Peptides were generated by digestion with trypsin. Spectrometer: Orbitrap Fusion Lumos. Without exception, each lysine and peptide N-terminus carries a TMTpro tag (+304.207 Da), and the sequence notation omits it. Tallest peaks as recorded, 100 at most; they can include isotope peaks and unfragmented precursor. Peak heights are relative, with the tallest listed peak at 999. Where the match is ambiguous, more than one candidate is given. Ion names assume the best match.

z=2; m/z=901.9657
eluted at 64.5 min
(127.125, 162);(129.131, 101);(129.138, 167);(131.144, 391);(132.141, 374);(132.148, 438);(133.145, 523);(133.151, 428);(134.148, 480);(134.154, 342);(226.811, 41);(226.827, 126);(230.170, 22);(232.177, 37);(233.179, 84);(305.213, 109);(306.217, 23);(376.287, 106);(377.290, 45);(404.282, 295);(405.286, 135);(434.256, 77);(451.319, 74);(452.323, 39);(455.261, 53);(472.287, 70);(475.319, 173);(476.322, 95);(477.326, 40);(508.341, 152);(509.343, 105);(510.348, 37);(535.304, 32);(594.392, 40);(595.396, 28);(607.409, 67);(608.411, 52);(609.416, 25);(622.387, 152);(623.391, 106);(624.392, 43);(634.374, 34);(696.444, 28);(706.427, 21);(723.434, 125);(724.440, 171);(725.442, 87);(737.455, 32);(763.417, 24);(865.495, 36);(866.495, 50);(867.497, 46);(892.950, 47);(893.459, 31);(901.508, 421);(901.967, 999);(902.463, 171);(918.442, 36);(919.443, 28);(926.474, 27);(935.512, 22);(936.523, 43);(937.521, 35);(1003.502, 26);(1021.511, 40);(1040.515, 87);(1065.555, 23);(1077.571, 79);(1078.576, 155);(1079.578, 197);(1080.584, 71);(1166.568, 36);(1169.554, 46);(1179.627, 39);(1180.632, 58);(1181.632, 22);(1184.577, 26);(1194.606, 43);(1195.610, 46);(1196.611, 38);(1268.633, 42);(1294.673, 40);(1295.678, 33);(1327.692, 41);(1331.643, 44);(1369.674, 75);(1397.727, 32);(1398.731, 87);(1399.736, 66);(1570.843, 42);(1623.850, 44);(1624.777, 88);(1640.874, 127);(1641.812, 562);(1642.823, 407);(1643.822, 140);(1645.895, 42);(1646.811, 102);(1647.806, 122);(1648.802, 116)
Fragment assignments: 127.125 (tag reporter) | 129.131 (tag reporter) | 129.138 (tag reporter) | 131.144 (tag reporter) | 132.141 (tag reporter) | 132.148 (tag reporter) | 133.145 (tag reporter) | 133.151 (tag reporter) | 134.148 (tag reporter) | 134.154 (tag reporter) | 305.213 (tag ion) | 306.217 (tag ion 13C) | 434.256 (b1) | 455.261 (y4-NH3) | 472.287 (y4) | 535.304 (b2) | 634.374 (b3) | 763.417 (b4) | 892.950 (precursor-H2O(2+)) | 901.967 (precursor(2+)) | 902.463 (precursor(2+) 13C) | 926.474 (y8) | 1003.502 (b7-H2O) | 1021.511 (b7) | 1040.515 (y9) | 1166.568 (b8-H2O) | 1169.554 (y10) | 1184.577 (b8) | 1268.633 (y11) | 1331.643 (b9) | 1369.674 (y12)
Suggested sequence: ETVENGSYFPLSR
How sure: 0.99
Also possible: none in contention
Modified residues: only the fixed ones
Molecular formula: C74[13C]7H124N18[15N]2O26
Error: -0.2 ppm
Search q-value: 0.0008
Source protein: Phosphate-binding protein (pstS, Q6MMH3)
Organism: Bdellovibrio bacteriovorus
Observed mass: 1801.917 Da
Order not shown by the fragments: G6-S7, P10-R13